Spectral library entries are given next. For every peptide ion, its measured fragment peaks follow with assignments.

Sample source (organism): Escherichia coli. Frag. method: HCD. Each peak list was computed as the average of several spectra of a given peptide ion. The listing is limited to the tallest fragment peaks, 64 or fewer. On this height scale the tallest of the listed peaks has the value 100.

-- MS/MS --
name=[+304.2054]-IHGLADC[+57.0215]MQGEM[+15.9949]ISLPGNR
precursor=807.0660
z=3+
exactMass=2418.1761
#Product m/z	rel_int	ion
101.072	20	Imm-Q
102.056	12	Imm-E
104.054	14	Imm-M
110.073	57	Imm-H
133.044	17	Imm-C(cam)
136.077	16
139.088	22
141.095	16
141.104	20
143.101	27
145.101	37
145.111	19
147.109	31
149.118	18
157.099	13
159.105	10
161.112	18
162.096	12
163.099	23
163.113	18
165.119	13
166.103	41
173.112	18
175.121	43	y1
187.092	11
201.185	72
203.185	20
205.192	27
219.195	63
221.196	15
223.203	19
247.112	17
259.097	16
261.102	10
278.183	14	b2++
305.213	37	intact tag
306.693	46	b3++
323.223	31
349.238	15
363.237	20	b4++
386.742	13
418.297	66	b1
426.212	28	y4-NH3
443.239	100	y4
451.319	31
456.269	47	b6++
490.781	21
522.286	28
536.284	34	b7++
548.375	22
555.359	21	b2
556.318	20	y5
612.383	13	b3
643.357	54	y6
660.844	11
694.376	20
725.468	13	b4
756.443	22	y7
758.861	10	b11++
839.482	16	y8-CH4SO
911.539	19	b6
1025.546	32	y10-CH4SO
1071.561	12	b7
1089.558	12	y10
Confidence in the match: very strong

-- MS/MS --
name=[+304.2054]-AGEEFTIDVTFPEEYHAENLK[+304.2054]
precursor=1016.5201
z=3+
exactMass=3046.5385
#Product m/z	rel_int	ion
110.073	100	Imm-H
136.077	17	Imm-Y
139.088	22
141.094	18
141.104	16
143.101	33
145.101	32
145.112	18
147.110	31
149.118	22
157.098	11
161.112	17
163.099	10
163.112	14
165.119	9
166.103	22
175.120	17
183.114	13
183.151	19
187.109	10
199.109	10	int(PE-CO)
201.185	85
203.186	26
205.192	34
209.105	14	int(HA)
219.195	66
221.196	24
223.203	26
227.104	28	int(PE)
259.095	18	int(EE)
298.143	16
301.132	11	int(YH)
305.212	36	intact tag
323.223	37
330.170	16	int(TID)
356.148	32	int(PEE)
376.249	59	b1
418.299	10
433.271	17	b2
451.319	59	y1
461.237	17
470.245	22
508.297	21	y6++
562.316	29	b3
564.402	14	y2
606.320	14
678.451	24	y3
684.353	10
691.361	45	b4
767.903	22
807.493	20	y4
810.433	10	a5
838.433	38	b5
878.529	41	y5
921.466	22	b6-H2O
939.481	32	b6
1052.560	22	b7
1167.593	64	b8
1230.579	10
1266.655	22	b9
1349.694	24	b10-H2O
1367.705	15	b10
1533.796	32	y10
1535.784	11
Confidence in the match: very strong

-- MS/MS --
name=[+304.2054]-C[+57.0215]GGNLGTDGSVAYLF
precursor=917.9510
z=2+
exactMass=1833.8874
#Product m/z	rel_int	ion
101.072	14
102.056	13
110.072	27
136.076	100	Imm-Y
139.087	9
141.103	19
143.101	16
145.101	22
145.111	10
147.109	16
149.117	11
157.098	10
159.092	11
159.105	8
161.111	10
163.099	18
163.112	9
165.118	7
166.102	28
169.098	8
169.134	16
175.120	20
197.130	14
201.184	47
203.184	15
205.191	13
207.114	12
219.194	35
221.195	9
223.202	13
226.121	8
235.108	15
242.079	7
249.160	26
259.093	16
277.155	10
279.172	12	y2
305.211	22	intact tag
323.222	22
376.250	9
403.712	13
404.282	8
418.294	13
451.320	23
465.242	23	b1
482.746	8
540.258	9
559.763	10
568.770	10
589.280	8
594.277	37
603.282	14
693.331	26	b4
778.421	7	a5
806.416	29	b5
837.447	8
863.437	21	b6
964.482	14	b7
1079.509	12	b8
1205.556	42	b10-H2O
1223.566	16	b10
1322.628	7	b11
1393.696	15	b12
1394.677	8	b12 13C
Confidence in the match: very strong

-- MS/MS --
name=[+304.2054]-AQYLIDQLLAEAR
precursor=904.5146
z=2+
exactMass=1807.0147
#Product m/z	rel_int	ion
101.072	31	Imm-Q
110.073	100
136.077	33	Imm-Y
139.088	30
141.094	17
141.104	31
143.101	30
145.102	29
145.110	21
147.110	28
149.118	21
155.083	21
157.099	15
159.094	16
159.106	11
161.112	16
163.102	18
163.113	18
165.119	13
166.103	36
169.099	19
169.135	22
172.110	11
175.121	66	y1
186.090	11
197.131	16
201.108	11
201.185	84
203.186	26
205.192	29
219.195	66
221.197	18
223.203	19
240.137	14
246.158	48	y2
249.054	16
259.096	31
283.143	31
305.212	33	intact tag
323.223	67
404.283	10
418.298	26
433.272	12
440.282	25
446.242	11	y4
451.320	38
519.347	11
548.375	24
607.429	16
666.892	11
667.382	20	b3
720.426	24
752.464	15	a4
780.463	15	b4
800.473	40	y7
804.975	12
833.515	17
915.492	14	y8
1005.579	14
1008.572	29	b6
1009.589	13	b6 13C
1028.582	13	y9
1136.640	11	b7
1503.837	30
Confidence in the match: very strong

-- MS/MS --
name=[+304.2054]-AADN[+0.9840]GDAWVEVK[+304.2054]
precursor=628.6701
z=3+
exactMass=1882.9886
#Product m/z	rel_int	ion
101.072	5
102.056	11	Imm-E
110.072	22
129.103	5
130.066	29
132.081	12
136.077	5
139.087	6
141.094	6
141.103	5
143.100	9
145.101	13
145.111	5
147.109	10
149.117	6
158.082	7
159.092	100	Imm-W
163.099	6
163.112	6
166.102	11
175.120	17
183.114	5
187.088	9
188.111	4
197.129	6
201.124	10
201.184	36
203.184	9
205.191	10
219.194	32
221.196	8
223.202	9
229.119	8
233.133	4
259.094	10
288.204	22
305.211	13	intact tag
323.222	21
338.209	8
366.713	7
376.248	17	b1
417.247	7
418.296	15
447.286	8	b2
451.317	44	y1
489.334	7
550.388	16	y2
562.314	15	b3
566.346	10
603.378	8
633.322	11
661.424	5	y3-H2O
677.341	10	b4
679.431	17	y3
695.385	6
732.420	18
770.383	5
778.501	6	y4
850.394	7
892.430	4	a7
920.428	32	b7
1047.568	5
1078.515	4	a8
1106.509	8	b8
Confidence in the match: very strong